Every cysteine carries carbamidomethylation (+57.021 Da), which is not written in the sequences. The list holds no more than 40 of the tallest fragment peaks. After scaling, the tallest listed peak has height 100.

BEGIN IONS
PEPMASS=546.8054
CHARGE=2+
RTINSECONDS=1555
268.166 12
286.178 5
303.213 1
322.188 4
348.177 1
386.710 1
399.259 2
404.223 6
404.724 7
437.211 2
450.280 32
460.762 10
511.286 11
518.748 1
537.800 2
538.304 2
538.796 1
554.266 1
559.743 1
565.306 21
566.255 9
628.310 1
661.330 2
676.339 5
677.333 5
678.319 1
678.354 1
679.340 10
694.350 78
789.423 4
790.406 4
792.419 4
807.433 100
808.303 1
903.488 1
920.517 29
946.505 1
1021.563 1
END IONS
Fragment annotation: 268.17 (b3-18); 286.18 (b3); 303.21 (y2); 399.26 (b4); 404.22 (y6^2); 450.28 (y3); 460.76 (y7^2); 511.29 (y8^2); 537.80 (precursor-18^2); 538.30 (precursor-18^2 13C); 565.31 (y4); 676.34 (y5-18); 694.35 (y5); 789.42 (y6-18); 807.43 (y6); 903.49 (y7-17); 920.52 (y7); 946.51 (b8); 1021.56 (y8)
Proposed sequence: ATILEDFRK, very high
Intensity explained: 85%
Bonds covered: 8 of 8
Precursor neutral mass: 1091.596 Da
Stretches of unproven order: none

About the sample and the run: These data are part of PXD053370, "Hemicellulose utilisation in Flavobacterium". Source species: Flavobacterium sp. F52. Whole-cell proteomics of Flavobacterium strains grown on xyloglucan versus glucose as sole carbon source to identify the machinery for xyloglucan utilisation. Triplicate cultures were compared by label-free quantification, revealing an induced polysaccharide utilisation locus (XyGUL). Experimental condition: strain: DSM2064 (UW101); material: whole cells; medium: minimal A medium with xyloglucan. Digest: trypsin. Acquired on Orbitrap Fusion.